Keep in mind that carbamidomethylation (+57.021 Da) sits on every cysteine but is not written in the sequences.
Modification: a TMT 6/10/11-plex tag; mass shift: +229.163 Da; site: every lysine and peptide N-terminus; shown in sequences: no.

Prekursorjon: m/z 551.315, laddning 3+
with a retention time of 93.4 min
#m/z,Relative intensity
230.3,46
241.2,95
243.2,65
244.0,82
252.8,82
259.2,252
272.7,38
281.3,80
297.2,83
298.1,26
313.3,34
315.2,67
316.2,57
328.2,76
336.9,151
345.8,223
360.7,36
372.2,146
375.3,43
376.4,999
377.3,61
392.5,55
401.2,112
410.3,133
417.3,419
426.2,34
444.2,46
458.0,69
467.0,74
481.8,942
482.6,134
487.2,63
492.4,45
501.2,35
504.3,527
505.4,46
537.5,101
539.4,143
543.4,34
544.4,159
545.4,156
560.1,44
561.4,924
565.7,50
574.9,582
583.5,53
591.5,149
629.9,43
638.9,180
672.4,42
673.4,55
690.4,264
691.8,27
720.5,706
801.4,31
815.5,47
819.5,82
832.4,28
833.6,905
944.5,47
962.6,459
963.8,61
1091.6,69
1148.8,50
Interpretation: VYVEIEEGQK (0.99)
Molecular formula: C69[13C]8H124N14[15N]2O23
Calculated monoisotopic mass: 1650.9234 Da
Bond coverage: 8 of 9
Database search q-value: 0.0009
Explained peaks: 252.8 y2(2+), 281.3 y3(2+), 345.8 y4(2+), 376.4 y1, 377.3 y1 M+1, 401.2 y5-H2O(2+), 410.3 y5(2+), 417.3 b5(2+), 467.0 y6(2+), 481.8 b6(2+), 492.4 b2, 504.3 y2, 505.4 y2 M+1, 537.5 b7-H2O(2+), 544.4 y3-NH3, 561.4 y3, 574.9 b8(2+), 591.5 b3, 629.9 b9-H2O(2+), 638.9 b9(2+), 672.4 y4-H2O, 673.4 y4-NH3, 690.4 y4, 720.5 b4, 815.5 b5-H2O, 819.5 y5, 833.6 b5, 962.6 b6, 963.8 b6 M+1, 1091.6 b7, 1148.8 b8

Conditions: The specimen is from Paratrimastix pyriformis. Conditions of this sample: material: cells; tmt channels: differential centrifugation subcellular fractions (LOPIT). The enzyme used for digestion was trypsin. The peptide ions were fragmented by CID; the mass spectrometer was Orbitrap Fusion. Expect fragment mass errors of up to 0.5 m/z.